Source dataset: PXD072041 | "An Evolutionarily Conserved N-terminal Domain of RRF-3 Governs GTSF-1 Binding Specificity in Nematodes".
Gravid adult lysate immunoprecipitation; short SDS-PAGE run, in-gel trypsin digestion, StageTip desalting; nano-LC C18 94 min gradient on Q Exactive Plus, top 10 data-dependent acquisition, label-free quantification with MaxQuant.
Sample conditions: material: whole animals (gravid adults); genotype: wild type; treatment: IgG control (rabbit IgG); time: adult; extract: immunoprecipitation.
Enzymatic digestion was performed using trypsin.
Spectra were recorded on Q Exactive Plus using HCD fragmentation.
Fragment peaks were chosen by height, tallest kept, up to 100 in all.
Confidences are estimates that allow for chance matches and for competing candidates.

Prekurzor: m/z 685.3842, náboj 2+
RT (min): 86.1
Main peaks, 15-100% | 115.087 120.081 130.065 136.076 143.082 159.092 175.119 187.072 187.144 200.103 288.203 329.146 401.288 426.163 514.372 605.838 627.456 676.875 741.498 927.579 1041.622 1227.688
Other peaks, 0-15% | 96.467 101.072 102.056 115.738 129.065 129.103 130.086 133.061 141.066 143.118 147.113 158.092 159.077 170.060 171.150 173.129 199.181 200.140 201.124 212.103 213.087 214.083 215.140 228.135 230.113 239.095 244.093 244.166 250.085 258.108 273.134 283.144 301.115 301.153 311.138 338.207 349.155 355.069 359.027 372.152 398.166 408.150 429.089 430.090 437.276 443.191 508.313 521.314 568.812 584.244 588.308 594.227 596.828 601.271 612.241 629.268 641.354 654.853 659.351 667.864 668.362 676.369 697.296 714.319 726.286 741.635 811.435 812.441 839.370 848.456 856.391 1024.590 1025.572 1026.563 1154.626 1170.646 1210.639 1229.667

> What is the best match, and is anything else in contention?
AAGENWNIILLR (prob. 99%)

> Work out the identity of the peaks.
741.498 is y6, 1041.622 is y8, 514.372 is y4, 401.288 is y3, 927.579 is y7, 175.119 is y1, 143.082 is b2, 627.456 is y5, 288.203 is y2, 187.072 is internal-GE, 115.087 is a2, 200.103 is b3, 1227.688 is y10, 159.092 is W immonium, 329.146 is b4, 676.875 is precursor-NH3^2, 605.838 is y10-NH3^2, 426.163 is b5-NH3, 301.115 is internal-GEN, 101.072 is internal-AG-CO, 301.153 is a4, 612.241 is b6-NH3, 839.370 is b8-NH3, 641.354 is y11-NH3^2, 443.191 is b5, 258.108 is internal-AGE, 159.077 is internal-GE-CO, 856.391 is b8, 102.056 is E immonium, 311.138 is b4-H2O, 629.268 is b6, 601.271 is a6, 200.140 is internal-NI-CO, 1024.590 is y8-NH3, 228.135 is internal-NI, 521.314 is y8^2, 726.286 is b7-NH3, 372.152 is internal-AGEN, 244.093 is internal-EN, 129.065 is internal-AG, 158.092 is y1-NH3

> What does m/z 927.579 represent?
At m/z 927.579: y7, corresponding to the last 7 residues (WNIILLR), charge 1+.

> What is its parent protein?
UDP-glucose 4-epimerase (WBGene00106915, A0A2A6CI32, Pristionchus pacificus), residues 193 to 204.